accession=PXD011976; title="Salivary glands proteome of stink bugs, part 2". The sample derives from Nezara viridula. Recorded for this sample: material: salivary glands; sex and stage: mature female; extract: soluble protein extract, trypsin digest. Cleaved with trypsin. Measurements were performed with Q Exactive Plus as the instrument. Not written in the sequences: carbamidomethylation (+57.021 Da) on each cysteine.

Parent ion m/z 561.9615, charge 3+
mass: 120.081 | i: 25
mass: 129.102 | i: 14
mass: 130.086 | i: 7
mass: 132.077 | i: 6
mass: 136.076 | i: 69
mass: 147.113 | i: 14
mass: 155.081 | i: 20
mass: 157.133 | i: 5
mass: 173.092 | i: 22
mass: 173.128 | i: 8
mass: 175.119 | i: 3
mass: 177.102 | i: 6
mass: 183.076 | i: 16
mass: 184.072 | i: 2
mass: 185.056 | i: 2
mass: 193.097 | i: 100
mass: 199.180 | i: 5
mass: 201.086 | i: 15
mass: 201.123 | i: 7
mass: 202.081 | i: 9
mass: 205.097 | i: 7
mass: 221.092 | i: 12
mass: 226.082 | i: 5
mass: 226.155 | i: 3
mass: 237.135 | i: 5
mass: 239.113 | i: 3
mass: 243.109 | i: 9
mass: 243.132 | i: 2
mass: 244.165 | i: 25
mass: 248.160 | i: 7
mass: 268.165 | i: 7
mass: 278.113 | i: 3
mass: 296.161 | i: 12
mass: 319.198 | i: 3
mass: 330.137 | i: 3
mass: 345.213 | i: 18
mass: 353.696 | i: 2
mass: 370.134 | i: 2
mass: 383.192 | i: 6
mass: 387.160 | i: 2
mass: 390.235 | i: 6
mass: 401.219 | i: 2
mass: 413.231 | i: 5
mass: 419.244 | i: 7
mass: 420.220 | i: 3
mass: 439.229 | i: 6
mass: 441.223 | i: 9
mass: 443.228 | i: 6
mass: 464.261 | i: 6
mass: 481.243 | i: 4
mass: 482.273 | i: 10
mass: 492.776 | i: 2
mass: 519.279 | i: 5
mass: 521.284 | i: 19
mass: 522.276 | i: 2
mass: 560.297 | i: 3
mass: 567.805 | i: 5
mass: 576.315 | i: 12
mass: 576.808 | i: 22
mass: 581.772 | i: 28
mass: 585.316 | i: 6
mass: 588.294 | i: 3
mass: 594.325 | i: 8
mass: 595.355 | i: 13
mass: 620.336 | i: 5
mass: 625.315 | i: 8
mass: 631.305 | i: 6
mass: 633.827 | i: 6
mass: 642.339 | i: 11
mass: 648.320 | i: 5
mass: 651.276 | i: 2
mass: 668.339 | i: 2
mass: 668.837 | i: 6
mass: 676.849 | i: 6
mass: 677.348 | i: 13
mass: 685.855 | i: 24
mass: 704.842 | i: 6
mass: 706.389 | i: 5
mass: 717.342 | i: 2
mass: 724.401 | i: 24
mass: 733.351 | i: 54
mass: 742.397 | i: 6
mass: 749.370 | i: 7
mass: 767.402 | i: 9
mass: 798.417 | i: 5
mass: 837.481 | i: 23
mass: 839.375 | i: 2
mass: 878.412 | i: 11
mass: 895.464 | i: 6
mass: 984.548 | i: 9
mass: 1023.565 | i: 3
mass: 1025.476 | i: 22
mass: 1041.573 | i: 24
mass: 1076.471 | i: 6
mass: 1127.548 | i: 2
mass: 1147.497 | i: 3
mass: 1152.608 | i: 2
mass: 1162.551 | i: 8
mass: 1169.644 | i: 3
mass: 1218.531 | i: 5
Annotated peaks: 120.081 is imm. F, 129.102 is y1-H2O, 130.086 is y1-NH3, 147.113 is y1, 173.092 is a2, 173.128 is internal LS-CO, 177.102 is internal GF-CO, 183.076 is b2-H2O, 184.072 is internal SN-H2O, 201.086 is b2, 201.123 is internal LS, 202.081 is internal SN, 205.097 is internal GF, 226.155 is y2-H2O, 239.113 is internal HT, 243.109 is internal NQ, 243.132 is internal IE, 244.165 is y2, 296.161 is b3-H2O, 330.137 is internal SNQ, 345.213 is y3, 353.696 is y6-H2O++, 383.192 is b4-H2O, 387.160 is internal SNQG, 419.244 is y7++, 464.261 is y4-H2O, 481.243 is internal EIHT, 482.273 is y4, 492.776 is y8++, 521.284 is y9++, 576.315 is y10-H2O++, 576.808 is y10-NH3++, 585.316 is y10++, 595.355 is y5, 633.827 is y11-NH3++, 642.339 is y11++, 676.849 is y12-H2O++, 677.348 is y12-NH3++, 685.855 is y12++, 706.389 is y6-H2O, 724.401 is y6, 742.397 is y13++, 837.481 is y7, 984.548 is y8, 1023.565 is y9-H2O, 1041.573 is y9, 1152.608 is y10-NH3
Rank 1: EALSNQGFIEIHTPK
Certainty: 99%
Mods: none | Formula: C75H118N20O24 | Calculated monoisotopic mass: 1682.8628 Da | Mass error: -0.1 ppm | Bond coverage: 13 of 14 | From protein: Aspartate--tRNA ligase, cytoplasmic (NEZAVI_LOCUS2152, A0A9P0GX47) | Residues: 242-256 | Stretches of unproven order: E1-A2
Probable second peptide in the scan: GYGFVHFETEEAATK, charge 3, m/z 562.60; its peaks: 221.092 is b2, 248.160 is y2, 278.113 is b3, 319.198 is y3, 390.235 is y4, 519.279 is y5, 648.320 is y6, 749.370 is y7, 878.412 is y8, 1025.476 is y9